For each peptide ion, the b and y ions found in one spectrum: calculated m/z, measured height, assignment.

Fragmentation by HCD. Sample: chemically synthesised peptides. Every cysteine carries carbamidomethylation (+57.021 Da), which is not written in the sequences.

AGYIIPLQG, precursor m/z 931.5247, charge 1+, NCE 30
    204.098/43.0 y_2
    292.129/59.0 b_3
    317.182/9.0 y_3
    405.213/58.0 b_4
    414.235/100.0 y_4
    518.297/9.0 b_5
    527.319/10.0 y_5
    615.350/5.0 b_6

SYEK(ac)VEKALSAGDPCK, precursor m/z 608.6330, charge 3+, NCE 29
    147.113/9.0 y_1
    251.103/23.0 b_2
    307.143/7.0 y_2
    324.145/2.0 y_6++
    367.661/3.0 y_7++
    380.145/6.0 b_3
    404.196/100.0 y_3
    453.732/11.0 b_7++
    489.251/11.0 b_8++
    519.223/5.0 y_4
    523.769/7.0 y_10++
    550.251/14.0 b_4
    576.245/37.0 y_5
    588.290/9.0 y_11++
    589.309/5.0 b_10++
    637.824/16.0 y_12++
    647.282/34.0 y_6
    649.319/14.0 b_5
    722.877/32.0 y_13++
    734.314/96.0 y_7
    787.398/72.0 y_14++
    847.398/16.0 y_8
    868.930/3.0 y_15++
    906.457/9.0 b_7
    918.435/14.0 y_9
    977.494/58.0 b_8
    1046.530/2.0 y_10
    1090.578/12.0 b_9
    1274.641/2.0 y_12

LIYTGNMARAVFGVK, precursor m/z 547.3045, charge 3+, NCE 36
    147.113/71.0 y_1
    227.175/37.0 b_2
    246.181/18.0 y_2
    303.203/28.0 y_3
    450.271/27.0 y_4
    489.781/1.0 y_9++
    546.803/5.0 y_10++
    549.340/3.0 y_5
    575.313/28.0 y_11++
    620.377/4.0 y_6
    625.837/62.0 y_12++
    707.369/100.0 y_13++
    763.911/9.0 y_14++
    776.478/3.0 y_7
    847.515/13.0 y_8
    978.555/10.0 y_9
    1092.598/6.0 y_10
    1149.620/29.0 y_11
    1250.667/15.0 y_12

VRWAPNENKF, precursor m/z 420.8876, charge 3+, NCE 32
    166.086/14.0 y_1
    221.632/2.0 b_3++
    256.177/23.0 b_2
    257.150/4.0 b_4++
    294.181/12.0 y_2
    305.677/4.0 b_5++
    374.685/10.0 y_6++
    408.224/9.0 y_3
    442.256/20.0 b_3
    513.293/100.0 b_4
    537.267/23.0 y_4
    651.310/14.0 y_5
    724.389/8.0 b_6
    748.362/9.0 y_6

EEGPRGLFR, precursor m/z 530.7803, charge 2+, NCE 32
    175.119/39.0 y_1
    259.092/5.0 b_2
    322.187/7.0 y_2
    373.227/4.0 y_6++
    401.738/100.0 y_7++
    435.271/3.0 y_3
    466.259/51.0 y_8++
    492.293/20.0 y_4
    569.268/2.0 b_5
    739.373/6.0 b_7
    886.442/14.0 b_8

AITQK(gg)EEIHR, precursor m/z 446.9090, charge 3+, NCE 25
    175.119/5.0 y_1
    185.128/14.0 b_2
    213.135/1.0 y_3++
    286.176/1.0 b_3
    312.178/7.0 y_2
    425.262/5.0 y_3
    463.246/10.0 y_6++
    527.275/6.0 y_7++
    554.305/4.0 y_4
    577.799/100.0 y_8++
    634.341/5.0 y_9++
    683.347/5.0 y_5
    925.485/5.0 y_6

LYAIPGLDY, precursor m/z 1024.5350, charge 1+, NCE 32
    182.081/3.0 y_1
    277.155/56.0 b_2
    297.108/13.0 y_2
    348.192/59.0 b_3
    410.192/4.0 y_3
    467.214/3.0 y_4
    564.266/100.0 y_5
    615.350/3.0 b_6
    677.350/4.0 y_6

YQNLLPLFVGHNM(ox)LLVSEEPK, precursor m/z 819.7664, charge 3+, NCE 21
    244.166/3.3 y_2
    292.129/48.3 b_2
    406.172/13.3 b_3
    519.256/20.0 b_4
    589.283/1.7 y_5
    632.340/23.3 b_5
    685.343/3.3 y_12++
    734.877/1.7 y_13++
    808.411/8.3 y_14++
    913.479/100.0 y_16++
    970.021/36.7 y_17++
    1026.564/11.7 y_18++
    1083.585/55.0 y_19++

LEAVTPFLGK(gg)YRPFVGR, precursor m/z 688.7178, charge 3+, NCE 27
    175.119/3.0 y_1
    243.134/29.0 b_2
    314.171/23.0 b_3
    413.239/6.0 b_4
    514.287/5.0 b_5
    575.330/4.0 y_5
    597.331/5.0 y_9++
    653.873/3.0 y_10++
    727.407/4.0 y_11++
    775.933/100.0 y_12++
    826.457/65.0 y_13++
    867.472/2.0 b_14++
    875.991/27.0 y_14++
    894.494/6.0 y_7
    911.510/63.0 y_15++
    976.031/10.0 y_16++

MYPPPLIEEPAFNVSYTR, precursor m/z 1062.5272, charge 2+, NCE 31
    175.119/4.0 y_1
    276.167/1.0 y_2
    295.111/9.0 b_2
    392.164/1.0 b_3
    526.262/3.0 y_4
    527.769/1.0 y_9++
    625.330/1.0 y_5
    739.373/3.0 y_6
    818.422/11.0 y_14++
    866.949/100.0 y_15++
    886.442/2.0 y_7
    915.475/90.0 y_16++
    957.479/2.0 y_8
    1054.532/39.0 y_9
    1183.574/13.0 y_10
    1312.617/24.0 y_11
    1425.701/11.0 y_12
    1538.785/4.0 y_13
    1635.838/22.0 y_14
    1732.891/11.0 y_15
    1829.943/2.0 y_16

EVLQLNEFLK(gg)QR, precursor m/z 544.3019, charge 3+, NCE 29
    175.119/17.0 y_1
    229.118/60.0 b_2
    273.161/8.0 y_3++
    303.178/48.0 y_2
    329.703/15.0 y_4++
    342.202/3.0 b_3
    403.238/11.0 y_5++
    467.759/6.0 y_6++
    470.261/4.0 b_4
    524.780/15.0 y_7++
    545.315/100.0 y_3
    581.322/39.0 y_8++
    583.345/2.0 b_5
    645.352/21.0 y_9++
    658.399/81.0 y_4
    697.388/3.0 b_6
    701.894/22.0 y_10++
    805.468/58.0 y_5
    826.430/8.0 b_7
    934.510/34.0 y_6
    973.499/3.0 b_8
    1048.553/37.0 y_7
    1161.637/27.0 y_8

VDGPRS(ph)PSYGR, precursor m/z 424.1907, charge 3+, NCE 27
    175.119/2.0 y_1
    215.103/14.0 b_2
    232.140/5.0 y_2
    272.124/2.0 b_3
    290.148/3.0 y_5++
    395.204/11.0 y_3
    482.236/4.0 y_4
    500.224/7.0 y_8++
    528.735/100.0 y_9++
    579.289/23.0 y_5
    586.248/77.0 y_10++

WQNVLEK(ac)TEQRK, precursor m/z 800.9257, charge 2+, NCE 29
    147.113/2.0 y_1
    303.214/9.0 y_2
    315.145/77.0 b_2
    429.188/46.0 b_3
    431.272/22.0 y_3
    528.257/21.0 b_4
    537.301/2.0 y_8++
    560.315/14.0 y_4
    586.835/6.0 y_9++
    641.341/5.0 b_5
    643.857/42.0 y_10++
    661.363/31.0 y_5
    707.886/26.0 y_11++
    727.873/3.0 b_11++
    770.383/6.0 b_6
    831.468/44.0 y_6
    960.511/65.0 y_7
    1073.595/100.0 y_8
    1172.663/29.0 y_9
    1286.706/91.0 y_10